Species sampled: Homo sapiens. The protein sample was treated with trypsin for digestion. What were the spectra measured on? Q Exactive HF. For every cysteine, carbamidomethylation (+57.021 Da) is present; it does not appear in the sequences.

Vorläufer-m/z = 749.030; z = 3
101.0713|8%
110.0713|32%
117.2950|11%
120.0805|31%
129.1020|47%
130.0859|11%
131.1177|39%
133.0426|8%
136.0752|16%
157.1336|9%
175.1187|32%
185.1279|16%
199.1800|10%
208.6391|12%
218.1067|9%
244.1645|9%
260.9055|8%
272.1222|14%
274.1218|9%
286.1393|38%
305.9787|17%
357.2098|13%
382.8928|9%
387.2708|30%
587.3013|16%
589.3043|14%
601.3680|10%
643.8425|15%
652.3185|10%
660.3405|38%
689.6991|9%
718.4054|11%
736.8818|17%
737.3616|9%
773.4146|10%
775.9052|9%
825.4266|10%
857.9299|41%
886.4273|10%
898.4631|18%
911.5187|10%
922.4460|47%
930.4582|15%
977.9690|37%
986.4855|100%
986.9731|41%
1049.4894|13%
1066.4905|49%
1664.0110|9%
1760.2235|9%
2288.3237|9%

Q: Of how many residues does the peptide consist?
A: It has 18 residues.

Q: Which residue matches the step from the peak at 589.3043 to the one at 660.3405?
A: The gap amounts to 71.0362; the matching residue is alanine (A) at residue mass 71.0371.

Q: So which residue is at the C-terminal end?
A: The residue is arginine (R).

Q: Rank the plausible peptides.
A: LCQENQWLRDELAGTQQR
Match confidence: 99%
Could also be: n/a

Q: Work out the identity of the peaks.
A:
mz,ion
101.0713,imm Q
133.0426,imm C(cam)
157.1336,int. LA-CO
175.1187,y1+
185.1279,int. LA
274.1218,b2+
587.3013,y10++
589.3043,y5+
643.8425,y11++
660.3405,y6+
736.8818,y12++
857.9299,y14++
922.4460,y15++
977.9690,y16-NH3++
986.4855,y16++
1066.4905,y17++

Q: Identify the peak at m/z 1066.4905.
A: The annotation at m/z 1066.4905 is y17++, which stands for the last 17 residues (CQENQWLRDELAGTQQR), charge 2+.

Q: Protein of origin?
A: Kinesin light chain 4 (KLC4, Q9NSK0), residues 112 to 129.

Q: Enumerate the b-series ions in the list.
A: b2.

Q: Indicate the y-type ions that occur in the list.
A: y1, y5, y6, y10, y11, y12, y14, y15, y16 and y17.